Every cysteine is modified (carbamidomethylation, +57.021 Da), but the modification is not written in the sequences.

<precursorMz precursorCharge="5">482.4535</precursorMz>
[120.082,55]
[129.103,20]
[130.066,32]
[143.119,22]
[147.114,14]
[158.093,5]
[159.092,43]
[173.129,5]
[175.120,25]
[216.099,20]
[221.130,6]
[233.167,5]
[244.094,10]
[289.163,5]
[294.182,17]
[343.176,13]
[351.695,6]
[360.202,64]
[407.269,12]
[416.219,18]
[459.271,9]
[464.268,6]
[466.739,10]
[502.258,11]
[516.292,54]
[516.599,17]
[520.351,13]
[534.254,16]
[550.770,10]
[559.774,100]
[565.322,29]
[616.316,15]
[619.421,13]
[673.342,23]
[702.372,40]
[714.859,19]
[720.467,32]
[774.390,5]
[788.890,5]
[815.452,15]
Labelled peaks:
120.082  Imm-F
158.093  y1-NH3
159.092  Imm-W
175.120  y1
216.099  int NT
289.163  y2
343.176  y3-NH3
351.695  b6++
360.202  y3
416.219  b7++
459.271  y4
466.739  b8++
502.258  b9++
516.292  y5
550.770  b10-H2O++
559.774  b10++
565.322  b5
616.316  b11++
673.342  b12++
702.372  b6
714.859  b13-H2O++
788.890  b14-NH3++
815.452  y7
Peptide candidates:
1. RLTGHHETADINTFLWGVANR [0.99]
Modifications: none
Molecular formula: C106H162N34O31
Error: +6.9 ppm
Matched intensity: 71%
Bonds covered: 14 of 20
Precursor neutral mass: 2407.231 Da
Residues the ladder does not order: R1-H5, T13-F14, L15-W16

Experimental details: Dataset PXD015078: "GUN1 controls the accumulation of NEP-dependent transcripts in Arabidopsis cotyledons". In terms of species, the sample is from Arabidopsis thaliana. The sample: strain: Col-0; genotype: wild type; material: seedlings (cotyledons); treatment: lincomycin; time: 6 days after sowing; extract: soluble protein fraction. The sample was digested using trypsin. Instrument used: Q Exactive.